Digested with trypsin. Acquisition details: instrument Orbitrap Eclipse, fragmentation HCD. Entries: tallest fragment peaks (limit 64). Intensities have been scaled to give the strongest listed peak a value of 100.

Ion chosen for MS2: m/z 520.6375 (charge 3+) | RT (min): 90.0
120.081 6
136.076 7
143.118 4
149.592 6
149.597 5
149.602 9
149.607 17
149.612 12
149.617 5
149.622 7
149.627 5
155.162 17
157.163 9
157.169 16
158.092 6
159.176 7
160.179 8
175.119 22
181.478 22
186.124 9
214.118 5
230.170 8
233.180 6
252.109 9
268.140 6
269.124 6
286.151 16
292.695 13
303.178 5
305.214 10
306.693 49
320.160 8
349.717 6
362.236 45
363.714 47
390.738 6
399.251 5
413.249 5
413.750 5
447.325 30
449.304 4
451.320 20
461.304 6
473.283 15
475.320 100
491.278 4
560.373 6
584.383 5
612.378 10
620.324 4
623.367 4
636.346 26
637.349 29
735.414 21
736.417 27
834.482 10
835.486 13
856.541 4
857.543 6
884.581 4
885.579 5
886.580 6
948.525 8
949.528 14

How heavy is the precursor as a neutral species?
That works out to 1558.891 Da: (m/z − 1.00728) × 3.

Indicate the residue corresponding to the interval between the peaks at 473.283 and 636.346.
For a gap of 163.063, the match is tyrosine (Y), with residue mass 163.063.

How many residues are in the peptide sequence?
Number of residues: 11.

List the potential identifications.
[+304.2071]-GLHNVVYGIQR
Estimated confidence: 0.99
Also possible: none found

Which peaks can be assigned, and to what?
136.076: imm Y, 158.092: y1-NH3+, 175.119: y1+, 186.124: int. NV-CO, 214.118: int. NV, 252.109: int. HN, 286.151: y2-NH3+, 303.178: y2+, 305.214: tag ion, 306.693: b3++, 320.160: int. VYG, 362.236: b1+, 363.714: b4++, 413.249: b5++, 413.750: b5++ isotope, 447.325: a2+, 473.283: y4+, 475.320: b2+, 584.383: a3+, 612.378: b3+, 636.346: y5+, 735.414: y6+, 834.482: y7+, 948.525: y8+

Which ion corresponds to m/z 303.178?
The signal at m/z 303.178 is annotated y2+: the last 2 residues (QR), charge 1+.

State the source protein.
CCR4-NOT transcription complex subunit 1 (CNOT1, A5YKK6, Homo sapiens), residues 373 to 383; the same sequence is also encoded elsewhere (other genes: 1).

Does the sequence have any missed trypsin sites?
The peptide contains none.